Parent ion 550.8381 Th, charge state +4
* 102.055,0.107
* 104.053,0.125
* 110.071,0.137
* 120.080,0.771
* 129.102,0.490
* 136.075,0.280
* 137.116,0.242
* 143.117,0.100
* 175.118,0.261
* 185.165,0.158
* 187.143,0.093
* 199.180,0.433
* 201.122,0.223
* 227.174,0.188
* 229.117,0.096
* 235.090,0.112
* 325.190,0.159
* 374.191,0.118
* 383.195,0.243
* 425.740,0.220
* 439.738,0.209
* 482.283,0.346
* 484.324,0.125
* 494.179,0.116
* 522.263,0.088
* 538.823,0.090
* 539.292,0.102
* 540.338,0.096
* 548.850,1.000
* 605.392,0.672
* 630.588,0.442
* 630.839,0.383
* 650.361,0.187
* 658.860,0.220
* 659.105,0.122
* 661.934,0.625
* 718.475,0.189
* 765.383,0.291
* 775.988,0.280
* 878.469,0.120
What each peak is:
* 175.12 = y1 +R
* 484.32 = y4 +PLV
* 548.85 = y9²⁺
* 605.39 = y10²⁺ +L
* 661.93 = y11²⁺ +I
* 718.48 = y12²⁺ +I
* 775.99 = y13²⁺ +D
* 522.26 = b4
* 650.36 = b5 +K
* 765.38 = b6 +D
* 383.20 = b6²⁺
* 878.47 = b7 +I
* 439.74 = b7²⁺
* 540.34 = y9-NH3²⁺
* 374.19 = b6-H2O²⁺
* 199.18 = int II-CO
* 201.12 = int DI-CO
* 227.17 = int II
* 229.12 = int DI
* 120.08 = imm F
* 136.08 = imm Y
Top hit: YRTTKDIILPFRVIPLVR [probable, 90%]
Mods: none
Molecular formula: C104H174N28O24
Monoisotopic mass: 2199.3256 Da
Precursor mass error: -1.0 ppm
Share of listed intensity explained: 63%
Bonds covered: 8 of 17
Observed mass: 2199.323 Da

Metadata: The analysed material came from Homo sapiens. Experimental condition: material: cell lysate; method: SILAC, Q Exactive; silac pair: MCF-10A vs MCF-7. enzyme=trypsin. Fragmentation = HCD.